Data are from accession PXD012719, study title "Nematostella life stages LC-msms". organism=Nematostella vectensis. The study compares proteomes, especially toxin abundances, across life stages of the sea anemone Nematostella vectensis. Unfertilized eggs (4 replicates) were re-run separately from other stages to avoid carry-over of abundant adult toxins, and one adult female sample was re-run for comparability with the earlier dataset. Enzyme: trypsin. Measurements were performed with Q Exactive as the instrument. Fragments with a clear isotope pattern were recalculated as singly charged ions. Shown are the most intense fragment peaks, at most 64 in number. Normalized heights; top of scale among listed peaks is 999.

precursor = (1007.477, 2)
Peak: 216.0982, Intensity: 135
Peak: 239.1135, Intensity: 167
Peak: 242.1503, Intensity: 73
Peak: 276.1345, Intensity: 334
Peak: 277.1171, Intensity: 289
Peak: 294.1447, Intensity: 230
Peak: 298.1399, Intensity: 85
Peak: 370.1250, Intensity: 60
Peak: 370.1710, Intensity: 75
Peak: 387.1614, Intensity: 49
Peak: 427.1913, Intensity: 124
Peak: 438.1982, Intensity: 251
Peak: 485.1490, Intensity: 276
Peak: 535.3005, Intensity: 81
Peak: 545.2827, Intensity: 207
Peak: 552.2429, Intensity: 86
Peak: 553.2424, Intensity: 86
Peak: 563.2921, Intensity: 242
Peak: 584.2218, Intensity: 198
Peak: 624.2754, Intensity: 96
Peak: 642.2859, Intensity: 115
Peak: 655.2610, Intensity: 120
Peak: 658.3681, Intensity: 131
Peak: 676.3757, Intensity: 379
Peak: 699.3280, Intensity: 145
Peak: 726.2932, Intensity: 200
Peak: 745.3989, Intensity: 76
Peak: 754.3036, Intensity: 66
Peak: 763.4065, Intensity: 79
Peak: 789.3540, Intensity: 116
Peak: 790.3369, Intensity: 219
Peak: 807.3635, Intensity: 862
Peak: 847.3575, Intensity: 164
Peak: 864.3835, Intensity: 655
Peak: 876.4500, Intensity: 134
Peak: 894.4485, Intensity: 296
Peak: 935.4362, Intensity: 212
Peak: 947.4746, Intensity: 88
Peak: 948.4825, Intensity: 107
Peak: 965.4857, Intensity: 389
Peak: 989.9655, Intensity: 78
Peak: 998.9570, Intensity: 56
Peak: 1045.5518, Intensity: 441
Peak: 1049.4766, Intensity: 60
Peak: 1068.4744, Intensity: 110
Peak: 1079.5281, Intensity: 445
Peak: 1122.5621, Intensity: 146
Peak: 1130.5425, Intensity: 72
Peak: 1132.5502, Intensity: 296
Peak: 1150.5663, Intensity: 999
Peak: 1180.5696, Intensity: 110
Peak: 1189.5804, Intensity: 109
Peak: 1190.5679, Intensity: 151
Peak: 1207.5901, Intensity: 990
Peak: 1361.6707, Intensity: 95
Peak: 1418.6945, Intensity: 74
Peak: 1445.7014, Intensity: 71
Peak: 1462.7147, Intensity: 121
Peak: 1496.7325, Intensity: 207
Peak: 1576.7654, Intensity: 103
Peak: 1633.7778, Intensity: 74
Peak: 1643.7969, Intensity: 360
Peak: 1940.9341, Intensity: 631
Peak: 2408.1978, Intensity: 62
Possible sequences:
- HTGPGILSMANAGPGTNGSQF: almost certain, 99%
Calculated monoisotopic mass: 2012.9374 Da | Intensity explained: 69% | Bonds covered: 14 of 20 | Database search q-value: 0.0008 | Protein: Peptidyl-prolyl cis-trans isomerase (NEMVEDRAFT_v1g237586, A7SXN2) | Residues: 91-111 | Order taken from the database: H1-T2, G3-I6, P14-G15, Q20-F21
Identified fragments: 1150.5663 = b12; 1207.5901 = b13; 807.3635 = y8; 864.3835 = y9; 1079.5281 = b11; 965.4857 = b10; 676.3757 = b7; 276.1345 = y2-18; 894.4485 = b9; 1132.5502 = b12-18; 277.1171 = y2-17; 438.1982 = y4; 563.2921 = b6; 294.1447 = y2; 790.3369 = y8-17; 545.2827 = b6-18; 239.1135 = b2; 847.3575 = y9-17; 1190.5679 = b13-17; 216.0982 = TN internal; 876.4500 = b9-18; 658.3681 = b7-18; 427.1913 = PGTNG internal; 1462.7147 = b16; 789.3540 = y8-18; 1189.5804 = b13-18; 1576.7654 = b17; 1361.6707 = b15; 947.4746 = b10-18; 552.2429 = y5; 535.3005 = a6; 763.4065 = b8; 745.3989 = b8-18; 370.1710 = PGTN internal; 1633.7778 = b18; 1049.4766 = y11; 998.9570 = parent-17^2; 387.1614 = NGSQ internal